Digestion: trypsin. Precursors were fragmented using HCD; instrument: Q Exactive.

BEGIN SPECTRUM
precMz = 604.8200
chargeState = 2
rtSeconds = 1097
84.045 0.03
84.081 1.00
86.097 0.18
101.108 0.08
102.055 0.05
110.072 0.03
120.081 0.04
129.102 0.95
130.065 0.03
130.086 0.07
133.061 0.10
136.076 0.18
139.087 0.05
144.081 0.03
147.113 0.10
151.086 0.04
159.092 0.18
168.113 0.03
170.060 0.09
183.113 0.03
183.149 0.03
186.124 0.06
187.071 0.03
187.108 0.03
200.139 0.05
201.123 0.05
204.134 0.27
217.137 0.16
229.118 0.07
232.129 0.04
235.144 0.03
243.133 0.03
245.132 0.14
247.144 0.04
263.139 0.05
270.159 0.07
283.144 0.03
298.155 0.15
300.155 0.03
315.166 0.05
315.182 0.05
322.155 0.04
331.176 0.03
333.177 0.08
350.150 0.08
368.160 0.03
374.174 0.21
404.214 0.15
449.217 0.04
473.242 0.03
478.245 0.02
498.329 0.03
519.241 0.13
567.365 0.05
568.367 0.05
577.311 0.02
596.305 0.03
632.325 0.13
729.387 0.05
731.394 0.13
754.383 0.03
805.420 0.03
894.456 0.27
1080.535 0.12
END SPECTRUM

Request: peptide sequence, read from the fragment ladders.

At charge 2+, a precursor m/z of 604.8200 gives a neutral mass of 1207.625 Da.

Start at 19.018 (water plus a proton) and follow the y series from the C-terminus:
y1 147.113: +128.095 = K
y2 204.134: +57.021 = G
y3 333.177: +129.043 = E
y4 404.214: +71.037 = A
y5 519.241: +115.027 = D
y6 632.325: +113.084 = L/I
y7 731.394: +99.069 = V
y8 894.456: +163.062 = Y
y9 1080.535: +186.079 = W
From the end of the y ladder to the whole peptide (MH+): 128.10 = K

From the N-terminus, the b series, with one proton (1.007) as its origin:
b2 315.182: +314.175 = maybe K + W; order not shown
b3 478.245: +163.063 = Y
b4 577.311: +99.066 = V
b6 805.420: +228.109 = maybe D + L/I, or E + V, or M + P; order not shown

Peptide matched to the spectrum: KWYVIDAEGK, computed mass 1207.624 Da. The masses do not tell L from I, so that choice is not read from the ladders.

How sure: confident
Matched peaks:
84.05 → E-H2O immonium
84.08 → K-NH3 immonium
86.10 → L/I immonium
101.11 → a1
102.06 → E immonium
129.10 → y1-H2O
130.09 → y1-NH3
136.08 → Y immonium
147.11 → y1
159.09 → W immonium
186.12 → y2-H2O
187.11 → y2-NH3
204.13 → y2
298.16 → b2-NH3
300.16 → int. IDA
315.17 → y3-H2O
315.18 → b2
333.18 → y3
404.21 → y4
449.22 → int. WYV
478.25 → b3
519.24 → y5
577.31 → b4
596.31 → precursor-NH3^2+
632.33 → y6
731.39 → y7
805.42 → b6
894.46 → y8
1080.54 → y9